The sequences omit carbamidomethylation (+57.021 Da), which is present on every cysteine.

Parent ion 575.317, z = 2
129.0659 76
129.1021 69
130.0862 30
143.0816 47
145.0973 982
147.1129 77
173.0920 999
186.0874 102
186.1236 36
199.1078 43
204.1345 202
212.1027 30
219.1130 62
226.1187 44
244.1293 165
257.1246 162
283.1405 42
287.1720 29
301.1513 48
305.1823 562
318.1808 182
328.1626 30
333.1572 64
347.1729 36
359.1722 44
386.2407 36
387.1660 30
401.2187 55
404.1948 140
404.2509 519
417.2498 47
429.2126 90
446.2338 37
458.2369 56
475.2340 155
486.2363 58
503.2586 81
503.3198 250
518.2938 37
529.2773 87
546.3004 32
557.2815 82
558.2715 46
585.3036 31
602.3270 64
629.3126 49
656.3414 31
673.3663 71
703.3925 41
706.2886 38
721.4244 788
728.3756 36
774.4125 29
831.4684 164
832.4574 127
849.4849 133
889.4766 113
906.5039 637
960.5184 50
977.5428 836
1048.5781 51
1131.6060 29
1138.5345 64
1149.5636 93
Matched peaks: 129.1021 (y_1-H2O+), 130.0862 (y_1-NH3+), 145.0973 (a_2+), 147.1129 (y_1+), 173.0920 (b_2+), 219.1130 (internal AF), 257.1246 (internal QQ), 283.1405 (b_3-H2O+), 301.1513 (b_3+), 328.1626 (internal AQQ), 429.2126 (b_4+), 721.4244 (y_6+), 831.4684 (y_7-H2O+), 832.4574 (y_7-NH3+), 849.4849 (y_7+), 960.5184 (y_8-NH3+), 977.5428 (y_8+), 1048.5781 (y_9+)
Suggested sequence: TAQQVKEAFK
Probability: 99%
Molecular formula: C51H84N14O16
Intensity explained: 50%
Cleavages seen: 5 of 9
Measured neutral mass: 1148.619 Da
Specificity: one end was not made by the enzyme
Order taken from the database: V5-F9

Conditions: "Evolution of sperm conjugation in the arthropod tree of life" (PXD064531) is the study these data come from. The sample: organism: Cuerna striata; material: spermatostyles (pooled from several males); extract: SDS-PAGE gel slice, in-gel tryptic digest; fraction: gel slice 2. Protease: trypsin. Tandem mass spectra were obtained on Orbitrap Fusion Lumos.